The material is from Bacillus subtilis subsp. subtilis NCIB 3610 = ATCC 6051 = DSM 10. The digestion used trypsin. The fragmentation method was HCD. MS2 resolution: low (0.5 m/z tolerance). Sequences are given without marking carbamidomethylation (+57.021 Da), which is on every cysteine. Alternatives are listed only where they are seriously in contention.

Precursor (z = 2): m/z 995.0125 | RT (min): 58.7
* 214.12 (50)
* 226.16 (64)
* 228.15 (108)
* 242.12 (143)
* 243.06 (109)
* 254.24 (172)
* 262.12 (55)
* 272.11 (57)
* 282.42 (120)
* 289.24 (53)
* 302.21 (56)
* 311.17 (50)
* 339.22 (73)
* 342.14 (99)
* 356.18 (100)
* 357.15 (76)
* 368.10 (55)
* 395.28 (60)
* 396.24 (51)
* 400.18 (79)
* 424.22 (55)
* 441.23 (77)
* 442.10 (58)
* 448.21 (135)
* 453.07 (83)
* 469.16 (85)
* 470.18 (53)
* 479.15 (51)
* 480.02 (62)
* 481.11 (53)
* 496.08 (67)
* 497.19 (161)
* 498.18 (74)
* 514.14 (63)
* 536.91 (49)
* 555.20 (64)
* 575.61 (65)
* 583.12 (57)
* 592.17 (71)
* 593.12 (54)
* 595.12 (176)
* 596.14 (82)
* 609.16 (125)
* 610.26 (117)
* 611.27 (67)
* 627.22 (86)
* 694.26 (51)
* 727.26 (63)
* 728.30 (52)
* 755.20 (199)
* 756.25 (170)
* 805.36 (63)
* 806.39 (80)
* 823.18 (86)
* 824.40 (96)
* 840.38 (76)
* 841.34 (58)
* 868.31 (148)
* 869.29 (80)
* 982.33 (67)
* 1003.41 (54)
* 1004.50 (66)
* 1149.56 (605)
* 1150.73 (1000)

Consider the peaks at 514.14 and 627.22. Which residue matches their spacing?
A residue mass of 113.08, that of leucine or isoleucine (L/I), matches the observed gap of 113.08.

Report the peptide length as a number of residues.
18 amino acid residues.

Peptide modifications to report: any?
None.

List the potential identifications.
1. GTLQNINVPALLCFGEDK | secure

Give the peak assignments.
  1149.56 y10
  755.20 y6
  595.12 y5
  254.24 b3-H2O
  497.19 b5-NH3
  868.31 y7
  448.21 y4
  609.16 b6-H2O
  823.18 b8-NH3
  627.22 b6
  596.14 y5 iso1
  869.29 y7 iso1
  400.18 b4
  840.38 b8
  498.18 b5-NH3 iso1
  496.08 b5-H2O
  514.14 b5
  272.11 b3
  262.12 y2

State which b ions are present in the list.
b3, b4, b5, b6 and b8.